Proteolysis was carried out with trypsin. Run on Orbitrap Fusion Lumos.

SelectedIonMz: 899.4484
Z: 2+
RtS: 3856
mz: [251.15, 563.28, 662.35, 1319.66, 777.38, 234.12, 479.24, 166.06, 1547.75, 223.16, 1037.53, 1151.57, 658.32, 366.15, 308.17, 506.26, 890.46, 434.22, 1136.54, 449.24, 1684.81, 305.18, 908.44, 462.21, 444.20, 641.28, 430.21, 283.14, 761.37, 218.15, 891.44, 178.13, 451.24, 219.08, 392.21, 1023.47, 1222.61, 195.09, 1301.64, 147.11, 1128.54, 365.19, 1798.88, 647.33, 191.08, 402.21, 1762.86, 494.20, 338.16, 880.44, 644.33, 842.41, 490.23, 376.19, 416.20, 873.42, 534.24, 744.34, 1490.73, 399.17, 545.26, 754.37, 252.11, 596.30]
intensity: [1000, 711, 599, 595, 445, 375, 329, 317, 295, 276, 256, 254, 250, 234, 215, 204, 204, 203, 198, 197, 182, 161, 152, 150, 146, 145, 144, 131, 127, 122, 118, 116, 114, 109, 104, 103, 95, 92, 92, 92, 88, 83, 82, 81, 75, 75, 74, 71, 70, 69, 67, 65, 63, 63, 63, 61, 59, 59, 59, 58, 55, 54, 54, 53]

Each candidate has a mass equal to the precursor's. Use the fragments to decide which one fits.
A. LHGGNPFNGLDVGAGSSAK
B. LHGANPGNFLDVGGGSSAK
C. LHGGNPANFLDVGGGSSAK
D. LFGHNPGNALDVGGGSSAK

It is C, LHGGNPANFLDVGGGSSAK. Matches (b and y ions) = 13 for A, 20 for B, 24 for C and 12 for D.

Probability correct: 0.99
Labelled peaks:
195.09 HG internal
218.15 y2
223.16 a2
251.15 b2
252.11 HGG internal
283.14 NPA internal
305.18 y3
308.17 b3
365.19 b4
366.15 HGGN internal
376.19 FLD internal
392.21 y4
430.21 PANF internal
449.24 y5
451.24 a5
462.21 b5-NH3
479.24 b5
490.23 NFLD internal
506.26 y6
563.28 y7
644.33 y8-H2O
647.33 b7
658.32 PANFLD internal
662.35 y8
744.34 b8-NH3
761.37 b8
777.38 y9
880.44 a9
890.46 y10
908.44 b9
1037.53 y11
1136.54 b11
1151.57 y12
1222.61 y13
1301.64 y14-H2O
1319.66 y14
1490.73 y16
1547.75 y17
1684.81 y18